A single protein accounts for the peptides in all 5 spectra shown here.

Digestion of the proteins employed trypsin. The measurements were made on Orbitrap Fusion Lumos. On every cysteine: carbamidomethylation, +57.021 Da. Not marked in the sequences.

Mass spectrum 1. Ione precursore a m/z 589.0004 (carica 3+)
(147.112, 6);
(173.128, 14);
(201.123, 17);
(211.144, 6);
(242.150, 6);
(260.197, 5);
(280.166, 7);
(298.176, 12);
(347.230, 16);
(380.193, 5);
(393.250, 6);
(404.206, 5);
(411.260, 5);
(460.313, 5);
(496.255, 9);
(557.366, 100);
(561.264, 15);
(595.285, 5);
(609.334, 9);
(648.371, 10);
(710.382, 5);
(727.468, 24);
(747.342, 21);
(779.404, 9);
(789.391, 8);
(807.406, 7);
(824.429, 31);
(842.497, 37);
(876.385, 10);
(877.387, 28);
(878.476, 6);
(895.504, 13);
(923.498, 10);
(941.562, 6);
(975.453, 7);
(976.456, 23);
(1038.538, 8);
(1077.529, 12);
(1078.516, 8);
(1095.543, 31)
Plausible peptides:
1. TKEHITNVDGIPLSLK | high
Ion assignments:
(147.112, 6) <y1>;
(173.128, 14) <?>;
(201.123, 17) <?>;
(211.144, 6) <IP internal>;
(242.150, 6) <?>;
(260.197, 5) <y2>;
(280.166, 7) <PLS-H2O internal>;
(298.176, 12) <PLS internal>;
(347.230, 16) <y3>;
(380.193, 5) <EHI internal>;
(393.250, 6) <?>;
(404.206, 5) <b7-NH3 2+>;
(411.260, 5) <IPLS internal>;
(460.313, 5) <y4>;
(496.255, 9) <b4>;
(557.366, 100) <y5>;
(561.264, 15) <?>;
(595.285, 5) <?>;
(609.334, 9) <b5>;
(648.371, 10) <?>;
(710.382, 5) <b6>;
(727.468, 24) <y7>;
(747.342, 21) <?>;
(779.404, 9) <?>;
(789.391, 8) <?>;
(807.406, 7) <b7-NH3>;
(824.429, 31) <b7>;
(842.497, 37) <y8>;
(876.385, 10) <?>;
(877.387, 28) <?>;
(878.476, 6) <?>;
(895.504, 13) <a8>;
(923.498, 10) <b8>;
(941.562, 6) <y9>;
(975.453, 7) <?>;
(976.456, 23) <?>;
(1038.538, 8) <?>;
(1077.529, 12) <b10-H2O>;
(1078.516, 8) <b10-NH3>;
(1095.543, 31) <b10>
Further peaks fit a co-eluting peptide: SLVEWGEEAR (2+), giving b2 201.123 | y5 561.264 | y6 747.342 | y7 876.385 | y8 975.453

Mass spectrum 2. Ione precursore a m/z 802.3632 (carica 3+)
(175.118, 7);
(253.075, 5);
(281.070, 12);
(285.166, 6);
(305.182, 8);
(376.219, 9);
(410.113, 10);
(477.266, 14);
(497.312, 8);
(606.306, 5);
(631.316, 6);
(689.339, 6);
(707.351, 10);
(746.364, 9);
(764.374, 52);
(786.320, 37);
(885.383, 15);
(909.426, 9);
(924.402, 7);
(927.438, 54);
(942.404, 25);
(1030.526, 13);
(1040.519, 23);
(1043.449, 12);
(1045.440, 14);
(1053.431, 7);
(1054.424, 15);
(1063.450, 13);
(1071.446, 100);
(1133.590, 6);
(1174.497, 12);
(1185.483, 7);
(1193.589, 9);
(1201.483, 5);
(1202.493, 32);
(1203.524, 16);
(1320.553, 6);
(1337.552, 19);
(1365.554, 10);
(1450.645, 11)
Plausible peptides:
1. QRPCEDVGEMYLYGTETAGTK | high
Ion assignments:
(175.118, 7) <?>;
(253.075, 5) <?>;
(281.070, 12) <?>;
(285.166, 6) <b2>;
(305.182, 8) <y3>;
(376.219, 9) <y4>;
(410.113, 10) <?>;
(477.266, 14) <y5>;
(497.312, 8) <?>;
(606.306, 5) <y6>;
(631.316, 6) <?>;
(689.339, 6) <y7-H2O>;
(707.351, 10) <y7>;
(746.364, 9) <y8-H2O>;
(764.374, 52) <y8>;
(786.320, 37) <b6>;
(885.383, 15) <b7>;
(909.426, 9) <y9-H2O>;
(924.402, 7) <b8-H2O>;
(927.438, 54) <y9>;
(942.404, 25) <b8>;
(1030.526, 13) <?>;
(1040.519, 23) <y10>;
(1043.449, 12) <a9>;
(1045.440, 14) <?>;
(1053.431, 7) <b9-H2O>;
(1054.424, 15) <b9-NH3>;
(1063.450, 13) <?>;
(1071.446, 100) <b9>;
(1133.590, 6) <?>;
(1174.497, 12) <a10>;
(1185.483, 7) <?>;
(1193.589, 9) <?>;
(1201.483, 5) <?>;
(1202.493, 32) <b10>;
(1203.524, 16) <?>;
(1320.553, 6) <?>;
(1337.552, 19) <a11>;
(1365.554, 10) <b11>;
(1450.645, 11) <?>

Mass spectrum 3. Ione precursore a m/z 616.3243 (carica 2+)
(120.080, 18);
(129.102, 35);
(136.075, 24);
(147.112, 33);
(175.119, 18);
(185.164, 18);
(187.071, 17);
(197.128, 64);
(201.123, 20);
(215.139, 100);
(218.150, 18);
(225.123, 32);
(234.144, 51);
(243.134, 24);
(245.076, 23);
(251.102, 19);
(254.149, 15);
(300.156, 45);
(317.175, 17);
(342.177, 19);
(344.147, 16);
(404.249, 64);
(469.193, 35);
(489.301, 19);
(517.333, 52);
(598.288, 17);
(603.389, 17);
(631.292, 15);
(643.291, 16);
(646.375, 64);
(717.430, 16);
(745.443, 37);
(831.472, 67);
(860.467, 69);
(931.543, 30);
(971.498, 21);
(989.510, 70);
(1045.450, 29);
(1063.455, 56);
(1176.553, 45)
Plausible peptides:
1. ELEDVEIGISK | high
Ion assignments:
(120.080, 18) <?>;
(129.102, 35) <y1-H2O>;
(136.075, 24) <?>;
(147.112, 33) <y1>;
(175.119, 18) <?>;
(185.164, 18) <?>;
(187.071, 17) <?>;
(197.128, 64) <?>;
(201.123, 20) <IS internal>;
(215.139, 100) <a2>;
(218.150, 18) <?>;
(225.123, 32) <b2-H2O>;
(234.144, 51) <y2>;
(243.134, 24) <b2>;
(245.076, 23) <ED internal>;
(251.102, 19) <?>;
(254.149, 15) <?>;
(300.156, 45) <EIG internal>;
(317.175, 17) <?>;
(342.177, 19) <?>;
(344.147, 16) <EDV internal>;
(404.249, 64) <y4>;
(469.193, 35) <b4-H2O>;
(489.301, 19) <?>;
(517.333, 52) <y5>;
(598.288, 17) <?>;
(603.389, 17) <?>;
(631.292, 15) <?>;
(643.291, 16) <?>;
(646.375, 64) <y6>;
(717.430, 16) <?>;
(745.443, 37) <y7>;
(831.472, 67) <?>;
(860.467, 69) <y8>;
(931.543, 30) <?>;
(971.498, 21) <y9-H2O>;
(989.510, 70) <y9>;
(1045.450, 29) <?>;
(1063.455, 56) <?>;
(1176.553, 45) <?>

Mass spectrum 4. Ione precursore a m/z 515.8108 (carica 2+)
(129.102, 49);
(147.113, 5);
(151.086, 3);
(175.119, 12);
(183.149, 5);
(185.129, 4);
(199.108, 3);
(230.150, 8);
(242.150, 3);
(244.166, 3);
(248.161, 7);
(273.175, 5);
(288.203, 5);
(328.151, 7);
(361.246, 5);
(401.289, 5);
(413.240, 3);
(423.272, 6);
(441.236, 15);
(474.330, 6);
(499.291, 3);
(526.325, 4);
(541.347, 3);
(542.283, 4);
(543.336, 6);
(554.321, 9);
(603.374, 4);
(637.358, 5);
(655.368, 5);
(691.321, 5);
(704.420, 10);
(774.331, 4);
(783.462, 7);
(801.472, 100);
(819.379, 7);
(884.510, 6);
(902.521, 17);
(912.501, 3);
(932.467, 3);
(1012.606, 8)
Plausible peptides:
1. KTPTELLTK | high
Ion assignments:
(129.102, 49) <y1-H2O>;
(147.113, 5) <y1>;
(151.086, 3) <?>;
(175.119, 12) <?>;
(183.149, 5) <?>;
(185.129, 4) <?>;
(199.108, 3) <TP internal>;
(230.150, 8) <b2>;
(242.150, 3) <?>;
(244.166, 3) <?>;
(248.161, 7) <y2>;
(273.175, 5) <?>;
(288.203, 5) <?>;
(328.151, 7) <PTE internal>;
(361.246, 5) <y3>;
(401.289, 5) <?>;
(413.240, 3) <?>;
(423.272, 6) <?>;
(441.236, 15) <PTEL internal>;
(474.330, 6) <y4>;
(499.291, 3) <?>;
(526.325, 4) <?>;
(541.347, 3) <?>;
(542.283, 4) <?>;
(543.336, 6) <?>;
(554.321, 9) <PTELL internal>;
(603.374, 4) <y5>;
(637.358, 5) <?>;
(655.368, 5) <PTELLT internal>;
(691.321, 5) <?>;
(704.420, 10) <y6>;
(774.331, 4) <?>;
(783.462, 7) <b7>;
(801.472, 100) <y7>;
(819.379, 7) <?>;
(884.510, 6) <b8>;
(902.521, 17) <y8>;
(912.501, 3) <?>;
(932.467, 3) <?>;
(1012.606, 8) <?>

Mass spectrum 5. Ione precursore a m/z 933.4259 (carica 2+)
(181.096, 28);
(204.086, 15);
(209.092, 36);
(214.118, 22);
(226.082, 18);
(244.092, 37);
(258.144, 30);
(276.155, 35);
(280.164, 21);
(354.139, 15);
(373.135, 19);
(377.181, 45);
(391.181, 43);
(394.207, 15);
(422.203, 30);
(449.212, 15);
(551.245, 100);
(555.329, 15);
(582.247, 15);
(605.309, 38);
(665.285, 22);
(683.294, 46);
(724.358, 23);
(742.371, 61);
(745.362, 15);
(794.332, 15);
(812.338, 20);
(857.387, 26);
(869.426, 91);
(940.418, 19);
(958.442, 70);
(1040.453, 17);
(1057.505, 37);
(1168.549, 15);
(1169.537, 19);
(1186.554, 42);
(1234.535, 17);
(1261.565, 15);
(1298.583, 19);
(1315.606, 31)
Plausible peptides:
1. [Gln->pyro-Glu]-QPVNEEEVTDHTIDEK | high
Ion assignments:
(181.096, 28) <a2>;
(204.086, 15) <?>;
(209.092, 36) <b2>;
(214.118, 22) <VN internal>;
(226.082, 18) <NE-H2O internal>;
(244.092, 37) <NE internal>;
(258.144, 30) <y2-H2O>;
(276.155, 35) <y2>;
(280.164, 21) <a3>;
(354.139, 15) <TDH internal>;
(373.135, 19) <NEE internal>;
(377.181, 45) <?>;
(391.181, 43) <y3>;
(394.207, 15) <a4>;
(422.203, 30) <b4>;
(449.212, 15) <?>;
(551.245, 100) <b5>;
(555.329, 15) <?>;
(582.247, 15) <?>;
(605.309, 38) <y5>;
(665.285, 22) <?>;
(683.294, 46) <?>;
(724.358, 23) <y6-H2O>;
(742.371, 61) <y6>;
(745.362, 15) <?>;
(794.332, 15) <?>;
(812.338, 20) <?>;
(857.387, 26) <?>;
(869.426, 91) <?>;
(940.418, 19) <?>;
(958.442, 70) <y8>;
(1040.453, 17) <?>;
(1057.505, 37) <y9>;
(1168.549, 15) <y10-H2O>;
(1169.537, 19) <y10-NH3>;
(1186.554, 42) <y10>;
(1234.535, 17) <?>;
(1261.565, 15) <?>;
(1298.583, 19) <?>;
(1315.606, 31) <y11>

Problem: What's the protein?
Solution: Uncharacterized protein (g.10496, A0A1B6FNT3, Cuerna arida).

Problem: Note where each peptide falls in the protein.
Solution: QRPCEDVGEMYLYGTETAGTK (498-518), TKEHITNVDGIPLSLK (519-534), QPVNEEEVTDHTIDEK (749-764), KTPTELLTK (765-773), ELEDVEIGISK (815-825).

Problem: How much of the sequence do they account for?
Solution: 73 of 989 residues, which is 7%.